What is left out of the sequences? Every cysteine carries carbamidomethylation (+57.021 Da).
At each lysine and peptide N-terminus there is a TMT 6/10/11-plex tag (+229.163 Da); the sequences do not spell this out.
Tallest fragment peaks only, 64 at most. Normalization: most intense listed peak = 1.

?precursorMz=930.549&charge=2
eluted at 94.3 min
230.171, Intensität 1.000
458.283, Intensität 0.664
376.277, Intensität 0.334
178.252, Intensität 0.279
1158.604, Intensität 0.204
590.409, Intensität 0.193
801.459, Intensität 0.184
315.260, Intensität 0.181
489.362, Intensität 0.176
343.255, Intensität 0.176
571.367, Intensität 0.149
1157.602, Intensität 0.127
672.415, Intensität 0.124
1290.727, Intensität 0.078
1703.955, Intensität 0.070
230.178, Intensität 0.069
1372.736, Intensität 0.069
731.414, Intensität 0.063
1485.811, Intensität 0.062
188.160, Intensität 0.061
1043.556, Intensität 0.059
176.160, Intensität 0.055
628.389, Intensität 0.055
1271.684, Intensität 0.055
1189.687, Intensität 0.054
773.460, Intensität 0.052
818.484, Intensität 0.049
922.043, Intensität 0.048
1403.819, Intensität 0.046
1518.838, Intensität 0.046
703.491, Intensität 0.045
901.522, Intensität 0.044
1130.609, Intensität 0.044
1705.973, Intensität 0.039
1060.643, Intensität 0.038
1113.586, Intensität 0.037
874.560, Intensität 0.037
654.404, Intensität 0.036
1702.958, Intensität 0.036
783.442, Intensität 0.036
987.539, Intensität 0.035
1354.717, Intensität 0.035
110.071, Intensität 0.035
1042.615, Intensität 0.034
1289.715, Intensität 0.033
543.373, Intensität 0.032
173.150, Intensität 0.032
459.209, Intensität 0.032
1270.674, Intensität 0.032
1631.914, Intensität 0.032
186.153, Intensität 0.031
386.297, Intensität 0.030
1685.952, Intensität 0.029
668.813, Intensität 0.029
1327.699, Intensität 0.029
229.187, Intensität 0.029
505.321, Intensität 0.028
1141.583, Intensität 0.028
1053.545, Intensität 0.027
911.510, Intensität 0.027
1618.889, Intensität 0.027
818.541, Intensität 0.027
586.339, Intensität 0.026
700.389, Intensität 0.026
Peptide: IDLTEQGGNITLK - 99%
Modified residues: only the fixed ones
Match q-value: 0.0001
Source protein: DUF1934 domain-containing protein (Dhaf_4847, B8G0A6)
Protein positions: 106-118
Species: Desulfitobacterium hafniense
Measured neutral mass: 1859.083 Da
Interpreted peaks:
230.171	tag ion
315.260	a1
343.255	b1
376.277	y1
458.283	b2
459.209	int. DLTE
489.362	y2
543.373	a3
571.367	b3
590.409	y3
654.404	b4-H2O
672.415	b4
703.491	y4
773.460	a5
783.442	b5-H2O
801.459	b5
874.560	y6
911.510	b6-H2O
922.043	prec-NH3++
1042.615	y8-NH3
1043.556	b8
1157.602	b9
1354.717	b11-NH3

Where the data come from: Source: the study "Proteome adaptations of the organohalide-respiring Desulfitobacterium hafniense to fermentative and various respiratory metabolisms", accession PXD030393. The sample comes from Desulfitobacterium hafniense DCB-2. Recorded for this sample: strain: DCB-2; material: cells; extract: OFF-Gel peptide fraction; fraction: 01. Digestion: trypsin. Instrument used: Orbitrap Fusion Lumos. Fragmentation used: HCD.